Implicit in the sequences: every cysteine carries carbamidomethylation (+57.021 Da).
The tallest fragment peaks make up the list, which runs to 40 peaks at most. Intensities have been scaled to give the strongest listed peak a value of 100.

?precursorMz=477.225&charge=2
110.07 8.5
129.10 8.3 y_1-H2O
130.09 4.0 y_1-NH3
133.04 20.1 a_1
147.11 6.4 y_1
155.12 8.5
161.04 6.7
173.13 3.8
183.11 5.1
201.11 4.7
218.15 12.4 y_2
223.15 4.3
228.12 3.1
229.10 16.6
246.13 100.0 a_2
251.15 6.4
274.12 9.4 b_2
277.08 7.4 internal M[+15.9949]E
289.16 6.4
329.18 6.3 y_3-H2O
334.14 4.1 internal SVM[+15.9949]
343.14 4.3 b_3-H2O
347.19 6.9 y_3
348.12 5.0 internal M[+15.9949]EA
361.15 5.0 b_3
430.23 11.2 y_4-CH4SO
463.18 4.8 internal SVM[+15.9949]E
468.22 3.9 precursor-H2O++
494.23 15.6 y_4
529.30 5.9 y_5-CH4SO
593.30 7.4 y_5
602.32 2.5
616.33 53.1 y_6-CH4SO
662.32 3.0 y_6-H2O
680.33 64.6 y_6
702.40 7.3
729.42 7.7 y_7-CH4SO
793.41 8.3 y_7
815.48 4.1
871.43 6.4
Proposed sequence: CLSVM[+15.9949]EAK
Assignment confidence: 99%
Chemical formula: C38H68N10O14S2
Matched intensity: 80%
Order not shown by the fragments: none

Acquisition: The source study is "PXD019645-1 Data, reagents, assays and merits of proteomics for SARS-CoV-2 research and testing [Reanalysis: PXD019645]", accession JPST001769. The protease used was trypsin. Recorded on Orbitrap Fusion Lumos.